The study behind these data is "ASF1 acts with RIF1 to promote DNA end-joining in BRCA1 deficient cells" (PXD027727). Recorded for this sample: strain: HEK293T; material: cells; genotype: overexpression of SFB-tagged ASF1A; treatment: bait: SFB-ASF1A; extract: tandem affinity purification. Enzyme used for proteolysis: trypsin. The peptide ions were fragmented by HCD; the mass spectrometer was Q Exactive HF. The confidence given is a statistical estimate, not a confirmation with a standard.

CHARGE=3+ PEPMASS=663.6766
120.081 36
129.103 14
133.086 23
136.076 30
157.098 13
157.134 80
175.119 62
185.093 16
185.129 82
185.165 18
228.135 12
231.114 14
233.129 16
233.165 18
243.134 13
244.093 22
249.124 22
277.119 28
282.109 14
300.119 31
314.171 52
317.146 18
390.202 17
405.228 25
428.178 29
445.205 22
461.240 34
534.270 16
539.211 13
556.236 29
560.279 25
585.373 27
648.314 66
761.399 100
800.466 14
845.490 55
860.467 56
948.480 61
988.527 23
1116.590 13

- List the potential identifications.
  ALEFIPSDQQVINEMVR
Conf.: very strong, 99%

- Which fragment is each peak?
  761.399 y6; 185.129 b2; 157.134 a2; 648.314 y5; 175.119 y1; 860.467 y7; 314.171 b3; 120.081 Imm-F; 461.240 b4; 300.119 internal PSD; 428.178 internal PSDQ; 556.236 internal PSDQQ; 277.119 internal EF; 405.228 y3; 988.527 y8; 244.093 internal DQ; 249.124 internal EF-CO; 390.202 internal LEF; 534.270 y4; 185.093 internal PS; 282.109 internal PSD-H2O; 243.134 internal LE; 1116.590 y9; 157.098 internal PS-CO; 228.135 internal QV

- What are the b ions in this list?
  b2, b3 and b4.

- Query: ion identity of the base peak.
  At m/z 761.399: y6, corresponding to the last 6 residues (INEMVR), charge 1+.

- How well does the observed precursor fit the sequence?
  Theory gives m/z 663.6752; the error is then +2.1 ppm.

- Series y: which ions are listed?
  y1, y3, y4, y5, y6, y7, y8 and y9.